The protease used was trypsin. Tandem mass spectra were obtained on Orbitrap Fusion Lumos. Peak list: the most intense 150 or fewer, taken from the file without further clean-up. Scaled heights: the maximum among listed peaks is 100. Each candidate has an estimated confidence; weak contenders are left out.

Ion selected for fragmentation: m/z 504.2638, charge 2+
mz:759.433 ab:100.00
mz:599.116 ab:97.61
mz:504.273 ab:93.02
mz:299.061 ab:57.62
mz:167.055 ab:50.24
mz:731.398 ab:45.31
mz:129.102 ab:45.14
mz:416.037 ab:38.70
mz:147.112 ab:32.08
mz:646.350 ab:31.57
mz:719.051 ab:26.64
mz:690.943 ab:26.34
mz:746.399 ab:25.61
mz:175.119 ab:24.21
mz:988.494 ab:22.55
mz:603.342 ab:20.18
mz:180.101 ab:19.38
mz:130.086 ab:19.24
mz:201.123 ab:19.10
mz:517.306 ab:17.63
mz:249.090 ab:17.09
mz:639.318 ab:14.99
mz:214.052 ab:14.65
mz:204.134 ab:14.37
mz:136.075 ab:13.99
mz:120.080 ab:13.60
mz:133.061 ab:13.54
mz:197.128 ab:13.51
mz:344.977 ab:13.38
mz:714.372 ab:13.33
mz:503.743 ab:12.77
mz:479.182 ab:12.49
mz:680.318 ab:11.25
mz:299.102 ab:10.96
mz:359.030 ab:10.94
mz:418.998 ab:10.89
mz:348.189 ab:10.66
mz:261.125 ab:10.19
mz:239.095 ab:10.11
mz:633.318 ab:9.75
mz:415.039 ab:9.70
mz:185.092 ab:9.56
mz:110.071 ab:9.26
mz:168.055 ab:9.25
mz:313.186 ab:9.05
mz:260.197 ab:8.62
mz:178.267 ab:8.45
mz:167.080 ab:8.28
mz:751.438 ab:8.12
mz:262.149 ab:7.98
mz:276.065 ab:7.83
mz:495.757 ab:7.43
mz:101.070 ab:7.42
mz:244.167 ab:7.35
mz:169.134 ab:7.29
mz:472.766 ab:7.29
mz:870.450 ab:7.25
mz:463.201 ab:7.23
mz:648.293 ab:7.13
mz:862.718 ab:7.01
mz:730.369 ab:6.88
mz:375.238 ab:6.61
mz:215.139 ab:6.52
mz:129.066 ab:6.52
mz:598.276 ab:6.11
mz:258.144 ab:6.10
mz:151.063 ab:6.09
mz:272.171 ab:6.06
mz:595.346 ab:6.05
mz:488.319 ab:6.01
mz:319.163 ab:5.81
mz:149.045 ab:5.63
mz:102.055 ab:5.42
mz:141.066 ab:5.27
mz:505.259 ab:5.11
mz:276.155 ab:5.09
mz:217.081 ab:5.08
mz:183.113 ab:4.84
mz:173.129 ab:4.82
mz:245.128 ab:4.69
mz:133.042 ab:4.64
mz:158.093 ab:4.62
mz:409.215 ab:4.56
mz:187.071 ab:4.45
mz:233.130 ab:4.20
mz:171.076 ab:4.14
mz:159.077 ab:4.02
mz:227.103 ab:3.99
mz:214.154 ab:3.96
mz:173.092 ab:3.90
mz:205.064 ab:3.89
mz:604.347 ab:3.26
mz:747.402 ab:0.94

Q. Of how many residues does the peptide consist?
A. 8 amino acid residues.

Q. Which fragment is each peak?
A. 175.119 -> y1; 517.306 -> y4; 646.350 -> y5; 759.433 -> y6; 249.090 -> b2; 158.093 -> y1-NH3; 185.092 -> b2-CH4SO; 101.070 -> Q immonium; 102.055 -> E immonium

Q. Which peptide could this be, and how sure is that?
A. {"TM[+15.9949]IETQIR": "fairly high"}

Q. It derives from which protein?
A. Major facilitator superfamily (MFS) profile domain-containing protein (g.13611, A0A1B6EXG4, Cuerna arida), residues 267 to 274.